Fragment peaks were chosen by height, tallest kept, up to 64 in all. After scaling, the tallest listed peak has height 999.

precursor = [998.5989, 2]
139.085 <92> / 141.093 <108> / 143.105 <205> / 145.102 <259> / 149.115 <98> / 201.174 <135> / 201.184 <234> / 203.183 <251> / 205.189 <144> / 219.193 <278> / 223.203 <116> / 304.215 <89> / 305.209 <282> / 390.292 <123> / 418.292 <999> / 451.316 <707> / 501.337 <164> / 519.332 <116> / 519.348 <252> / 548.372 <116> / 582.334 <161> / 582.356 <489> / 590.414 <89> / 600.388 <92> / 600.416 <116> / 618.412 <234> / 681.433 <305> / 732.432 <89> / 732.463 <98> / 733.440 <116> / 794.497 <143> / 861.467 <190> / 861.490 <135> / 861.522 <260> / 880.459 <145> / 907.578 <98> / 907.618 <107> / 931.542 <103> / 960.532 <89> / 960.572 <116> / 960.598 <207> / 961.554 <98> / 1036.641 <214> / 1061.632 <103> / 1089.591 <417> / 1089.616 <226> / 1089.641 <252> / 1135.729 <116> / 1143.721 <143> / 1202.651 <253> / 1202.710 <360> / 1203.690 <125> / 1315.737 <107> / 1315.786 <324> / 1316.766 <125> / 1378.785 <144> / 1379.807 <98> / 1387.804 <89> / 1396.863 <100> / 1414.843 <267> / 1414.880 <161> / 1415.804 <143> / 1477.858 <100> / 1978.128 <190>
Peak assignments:
y1 +K[iTRAQ8plex]	451.316
y2 +M	582.356
y3 +V	681.433
y4 +L	794.497
y5 +L	907.578
y6 +E	1036.641
y7 +V	1135.729
y9 +NE	1378.785
y10 +V	1477.858
b1 +[iTRAQ8plex]-I	418.292
b2 +T	519.348
b3 +V	618.412
b4 +N	732.463
b5 +E	861.490
b6 +V	960.572
b7 +E	1089.616
b8 +L	1202.710
b9 +L	1315.786
b10 +V	1414.843
b2-18	501.337
a3	590.414
Candidate: [iTRAQ8plex]-ITVNEVELLVMK[iTRAQ8plex] (prob. 0.99)
Elemental formula: C76[13C]14H158N20[15N]2O25S
Precursor mass error: -3.4 ppm
Explained intensity: 45%
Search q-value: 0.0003
Protein match: 26S proteasome non-ATPase regulatory subunit 13 (PSMD13, A0ABI7W4U7)
Position in protein: 302-313
Measured neutral mass: 1995.183 Da
Order not fixed by the main ion series: none

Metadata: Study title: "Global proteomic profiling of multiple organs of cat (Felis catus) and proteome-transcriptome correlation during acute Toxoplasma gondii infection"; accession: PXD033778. The biological material was derived from Felis catus. Experimental condition: time: 7 days post-infection. Proteolysis: trypsin. Acquisition instrument: TripleTOF 5600.